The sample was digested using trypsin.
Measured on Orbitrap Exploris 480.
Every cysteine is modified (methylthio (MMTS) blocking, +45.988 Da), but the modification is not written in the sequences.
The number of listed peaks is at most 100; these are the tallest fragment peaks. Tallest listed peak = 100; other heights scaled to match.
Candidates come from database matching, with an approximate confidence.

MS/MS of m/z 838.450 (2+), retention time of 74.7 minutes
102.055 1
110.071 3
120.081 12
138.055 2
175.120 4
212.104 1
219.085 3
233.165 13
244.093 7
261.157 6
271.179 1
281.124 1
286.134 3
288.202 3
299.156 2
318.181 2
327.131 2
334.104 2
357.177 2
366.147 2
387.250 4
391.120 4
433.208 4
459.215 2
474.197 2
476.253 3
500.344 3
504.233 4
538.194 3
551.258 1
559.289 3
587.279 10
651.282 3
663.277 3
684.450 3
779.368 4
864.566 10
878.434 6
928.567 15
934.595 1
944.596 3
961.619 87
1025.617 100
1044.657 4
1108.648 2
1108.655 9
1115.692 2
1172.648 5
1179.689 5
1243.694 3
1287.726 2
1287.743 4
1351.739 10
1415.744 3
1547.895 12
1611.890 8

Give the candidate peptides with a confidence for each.
FLGDAM[+15.9949]PPM[+15.9949]LALVLR
Estimated probability: 99%

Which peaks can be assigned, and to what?
immonium F (120.08), y1 (175.12), a2 (233.17), int GDA (244.09), b2 (261.16), y2-NH3 (271.18), y2 (288.20), b3 (318.18), int LGDA (357.18), b4 (433.21), b6-CH4SO (587.28), b6 (651.28), y8-CH4SO (864.57), y8 (928.57), y9-CH4SO (961.62), y9 (1025.62), y10-CH4SO (1108.66), y10 (1172.65), y11-CH4SO (1179.69), y11 (1243.69), y13-CH4SO (1351.74), y13 (1415.74)

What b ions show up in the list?
b2, b3, b4 and b6.

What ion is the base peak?
You are looking at y9 at m/z 1025.617, which corresponds to the last 9 residues (PPMLALVLR), charge 1+.

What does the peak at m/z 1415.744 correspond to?
The peak at m/z 1415.744 is y13: the last 13 residues (GDAMPPMLALVLR), charge 1+.